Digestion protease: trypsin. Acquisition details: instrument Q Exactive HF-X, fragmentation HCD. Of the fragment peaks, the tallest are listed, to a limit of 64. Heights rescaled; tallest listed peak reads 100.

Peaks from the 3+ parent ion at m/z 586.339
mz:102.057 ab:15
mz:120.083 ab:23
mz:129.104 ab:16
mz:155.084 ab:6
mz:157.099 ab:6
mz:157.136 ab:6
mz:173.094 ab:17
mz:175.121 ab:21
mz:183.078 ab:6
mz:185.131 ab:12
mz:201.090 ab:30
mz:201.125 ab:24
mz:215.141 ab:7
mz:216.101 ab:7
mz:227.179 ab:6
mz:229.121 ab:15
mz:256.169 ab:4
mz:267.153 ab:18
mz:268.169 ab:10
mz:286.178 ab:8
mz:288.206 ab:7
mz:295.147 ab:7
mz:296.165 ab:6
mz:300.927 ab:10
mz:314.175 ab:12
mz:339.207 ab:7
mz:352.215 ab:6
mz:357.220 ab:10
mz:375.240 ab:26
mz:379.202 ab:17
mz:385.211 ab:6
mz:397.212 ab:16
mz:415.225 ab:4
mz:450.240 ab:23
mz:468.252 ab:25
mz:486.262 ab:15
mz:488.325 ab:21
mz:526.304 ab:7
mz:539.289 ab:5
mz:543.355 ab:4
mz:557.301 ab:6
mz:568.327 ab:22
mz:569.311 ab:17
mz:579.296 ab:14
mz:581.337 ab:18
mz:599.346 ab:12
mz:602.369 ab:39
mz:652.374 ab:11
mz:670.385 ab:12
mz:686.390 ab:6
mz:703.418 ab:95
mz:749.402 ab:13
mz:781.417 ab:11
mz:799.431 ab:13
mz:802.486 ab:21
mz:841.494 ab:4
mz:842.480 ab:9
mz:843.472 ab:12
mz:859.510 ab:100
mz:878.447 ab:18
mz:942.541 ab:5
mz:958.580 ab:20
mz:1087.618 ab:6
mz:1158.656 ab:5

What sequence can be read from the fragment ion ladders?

Precursor m/z 586.339, charge 3+, neutral mass 1755.995 Da.

y series, C-terminal residue first, counted from water plus a proton (19.018):
y1 175.121: +156.103 = R
y2 288.206: +113.085 = L/I
y3 375.240: +87.034 = S
y4 488.325: +113.085 = L/I
y5 602.369: +114.044 = N
y6 703.418: +101.049 = T
y7 802.486: +99.068 = V
y8 859.510: +57.024 = G
y9 958.580: +99.070 = V
y10 1087.618: +129.038 = E
y11 1158.656: +71.038 = A
Last y -> MH+ (whole peptide): 598.35 = an unread stretch

b series read N-terminus first; origin at a proton (1.007):
b2 201.090: +200.083 = a gap that could be A + E
b3 314.175: +113.085 = L/I
b4 415.225: +101.050 = T
b5 486.262: +71.037 = A
b6 599.346: +113.084 = L/I
b7 670.385: +71.039 = A
b8 799.431: +129.046 = E

Putting the steps together: {200.083}LTALAEVGVTNLSLR. This is not a full sequence. Mass does not tell L from I, so L stands for either.

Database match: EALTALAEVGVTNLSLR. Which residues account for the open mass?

200.083 = EA (calculated 200.080)
The whole peptide comes to 1755.973 Da, against 1755.995 measured.

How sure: 0.99
What each peak is: 175.121: y1 | 288.206: y2 | 375.240: y3 | 488.325: y4 | 602.369: y5 | 703.418: y6 | 352.215: y6 2+ | 802.486: y7 | 859.510: y8 | 958.580: y9 | 1087.618: y10 | 1158.656: y11 | 201.090: b2 | 314.175: b3 | 415.225: b4 | 486.262: b5 | 599.346: b6 | 670.385: b7 | 799.431: b8 | 686.390: y6-NH3 | 841.494: y8-H2O | 842.480: y8-NH3 | 183.078: b2-H2O | 296.165: b3-H2O | 397.212: b4-H2O | 468.252: b5-H2O | 581.337: b6-H2O | 652.374: b7-H2O | 781.417: b8-H2O | 102.057: a1 | 173.094: a2 | 286.178: a3 | 129.104: internal VG-CO | 157.099: internal VG | 157.136: internal AL-CO | 185.131: internal AL | 201.125: internal VT | 215.141: internal LT | 216.101: internal TN | 229.121: internal EV | 256.169: internal ALA | 357.220: internal ALTA | 385.211: internal ALAE